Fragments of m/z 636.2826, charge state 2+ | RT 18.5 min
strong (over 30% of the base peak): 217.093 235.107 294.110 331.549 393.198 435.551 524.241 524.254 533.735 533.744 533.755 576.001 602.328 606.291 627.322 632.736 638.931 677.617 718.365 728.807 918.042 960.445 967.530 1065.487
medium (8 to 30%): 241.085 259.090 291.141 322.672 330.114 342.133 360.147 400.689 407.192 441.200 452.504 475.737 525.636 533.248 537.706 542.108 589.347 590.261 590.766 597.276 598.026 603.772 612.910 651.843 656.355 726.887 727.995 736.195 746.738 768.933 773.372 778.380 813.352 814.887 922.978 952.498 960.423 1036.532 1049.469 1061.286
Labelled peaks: 294.11 y3 +SMG, 813.35 y7, 259.09 b2 +EE, 1065.49 b9, 533.25 b9++, 241.09 b2-H2O, 342.13 b3-H2O, 441.20 b4-H2O, 407.19 b7-H2O++, 960.45 b8-H2O, 524.24 b9-H2O++, 590.26 b10-NH3++
Interpretation: EETVRESFSMG [fairly high]
Mass error: +0.5 ppm
Share of listed intensity explained: 22%
Bonds covered: 4 of 10
Source protein: Seminal vesicle secretory protein 4 (Svs4, P18419)

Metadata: Species sampled: Mus musculus. The sample: material: muscle; extract: endogenous peptide extract. Enzyme: none (no digestion step). The instrument used was timsTOF HT.